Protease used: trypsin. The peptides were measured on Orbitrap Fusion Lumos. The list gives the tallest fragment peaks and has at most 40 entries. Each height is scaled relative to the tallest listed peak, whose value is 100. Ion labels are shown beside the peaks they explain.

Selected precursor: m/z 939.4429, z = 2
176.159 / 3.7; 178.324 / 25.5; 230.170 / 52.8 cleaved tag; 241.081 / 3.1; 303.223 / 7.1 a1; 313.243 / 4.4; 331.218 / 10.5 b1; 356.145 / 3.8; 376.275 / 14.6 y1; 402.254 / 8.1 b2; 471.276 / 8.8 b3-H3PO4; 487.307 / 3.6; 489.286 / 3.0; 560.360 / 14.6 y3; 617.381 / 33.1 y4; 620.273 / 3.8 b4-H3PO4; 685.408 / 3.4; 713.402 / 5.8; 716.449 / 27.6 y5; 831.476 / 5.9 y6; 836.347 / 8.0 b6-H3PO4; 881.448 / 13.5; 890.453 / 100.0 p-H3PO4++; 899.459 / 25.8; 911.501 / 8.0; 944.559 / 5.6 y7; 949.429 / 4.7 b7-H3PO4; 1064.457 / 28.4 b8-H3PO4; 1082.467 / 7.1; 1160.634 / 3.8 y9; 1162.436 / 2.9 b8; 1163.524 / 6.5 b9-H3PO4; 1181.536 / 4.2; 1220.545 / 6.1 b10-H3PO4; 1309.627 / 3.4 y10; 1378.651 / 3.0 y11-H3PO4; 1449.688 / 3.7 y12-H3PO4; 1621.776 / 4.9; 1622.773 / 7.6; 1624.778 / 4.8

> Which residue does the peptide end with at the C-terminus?
Lysine [K].

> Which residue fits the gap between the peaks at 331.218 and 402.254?
Peak-to-peak difference 71.036; matches alanine (A), residue mass 71.037.

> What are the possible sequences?
1. (tmt)-TAS(ph)C(mmts)SELDVGPSK(tmt) - 95%
2. (tmt)-TASC(mmts)S(ph)ELDVGPSK(tmt) - 5%
These differ only in where the modification sits.